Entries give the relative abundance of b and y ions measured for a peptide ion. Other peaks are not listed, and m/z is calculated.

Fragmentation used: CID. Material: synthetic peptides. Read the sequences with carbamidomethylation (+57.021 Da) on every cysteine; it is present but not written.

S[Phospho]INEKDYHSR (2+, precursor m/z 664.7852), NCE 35
262.151	14	y2
281.090	4	b2
395.133	2	b3
399.210	15	y3
403.201	3	y6++
465.684	5	b7++
467.723	4	y7++
524.175	28	b4
524.744	94	y8++
534.213	3	b8++
562.273	100	y4
577.729	9	b9++
581.286	94	y9++
652.270	9	b5
677.300	41	y5
767.297	27	b6
805.395	24	y6
930.360	2	b7
934.438	20	y7
1067.419	5	b8
1154.451	6	b9

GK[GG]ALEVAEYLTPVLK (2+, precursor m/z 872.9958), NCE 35
260.197	7	y2
300.167	9	b2
359.265	2	y3
371.204	15	b3
417.260	1	y7++
456.318	74	y4
484.288	20	b4
538.275	4	b9++
557.366	49	y5
566.834	2	y10++
594.817	1	b10++
613.330	28	b5
631.356	2	y11++
645.340	8	b11++
670.450	27	y6
687.898	4	y12++
693.867	1	b12++
712.399	53	b6
723.416	5	y13++
743.401	7	b13++
783.436	29	b7
799.943	5	b14++
833.513	39	y7
844.485	18	y14++
912.479	24	b8
962.556	44	y8
1033.593	100	y9
1075.542	21	b9
1132.661	63	y10
1188.626	53	b10
1261.704	54	y11
1289.674	66	b11
1374.788	36	y12
1445.825	41	y13
1485.795	10	b13
1598.879	8	b14

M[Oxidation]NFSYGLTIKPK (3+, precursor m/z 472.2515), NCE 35
243.176	5	y4++
244.166	8	y2
262.086	13	b2
293.700	25	y5++
350.242	8	y6++
372.261	15	y3
378.753	12	y7++
409.154	13	b3
460.284	65	y8++
485.345	28	y4
496.186	3	b4
503.800	47	y9++
577.334	100	y10++
586.392	52	y5
634.356	33	y11++
699.476	22	y6
716.271	20	b6
756.498	7	y7
829.355	7	b7